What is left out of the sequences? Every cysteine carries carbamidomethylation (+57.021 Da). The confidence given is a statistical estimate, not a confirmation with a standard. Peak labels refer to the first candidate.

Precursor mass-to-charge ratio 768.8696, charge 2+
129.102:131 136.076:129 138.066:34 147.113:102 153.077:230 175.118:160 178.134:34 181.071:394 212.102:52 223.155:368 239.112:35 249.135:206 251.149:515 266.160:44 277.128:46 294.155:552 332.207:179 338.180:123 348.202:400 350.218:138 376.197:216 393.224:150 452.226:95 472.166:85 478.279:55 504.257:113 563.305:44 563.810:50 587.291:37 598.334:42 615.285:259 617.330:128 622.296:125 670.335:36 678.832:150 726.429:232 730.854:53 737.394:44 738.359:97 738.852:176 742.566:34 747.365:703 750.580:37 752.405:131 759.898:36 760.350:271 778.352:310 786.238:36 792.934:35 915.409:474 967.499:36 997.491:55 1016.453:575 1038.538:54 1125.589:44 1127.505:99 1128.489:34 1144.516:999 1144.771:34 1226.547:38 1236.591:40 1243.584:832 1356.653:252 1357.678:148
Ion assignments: 1144.516 is y8 | 1243.584 is y9 | 1016.453 is y7 | 294.155 is b2 | 915.409 is y6 | 181.071 is b1 | 778.352 is y5 | 760.350 is parent-NH3^2+ | 615.285 is y4 | 1356.653 is y10 | 153.077 is a1 | 175.118 is y1 | 678.832 is y10^2+ | 393.224 is b3 | 136.076 is immonium Y | 622.296 is y9^2+ | 338.180 is y2 | 504.257 is b4-NH3 | 452.226 is y3 | 266.160 is a2 | 1226.547 is y9-NH3 | 239.112 is int. TH
First choice: [Carbamyl]-HLVQTHYYNYR (high)
Modifications: carbamylation on the N-terminus
Matched intensity: 56%
Protein: Ribonuclease P protein subunit p40 (RPP40, O75818)
Location: 31-41
Measured neutral mass: 1535.725 Da

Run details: The sample was taken from Homo sapiens. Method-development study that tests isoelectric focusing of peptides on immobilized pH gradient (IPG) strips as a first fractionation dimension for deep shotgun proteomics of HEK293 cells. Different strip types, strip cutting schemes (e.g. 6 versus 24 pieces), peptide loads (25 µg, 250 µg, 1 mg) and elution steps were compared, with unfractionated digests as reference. Sample conditions: run type: fraction series; strain: HEK293; material: cells; dose: 1 mg peptide; fraction: 06. The proteins underwent trypsin digestion. Precursor fragmentation: HCD.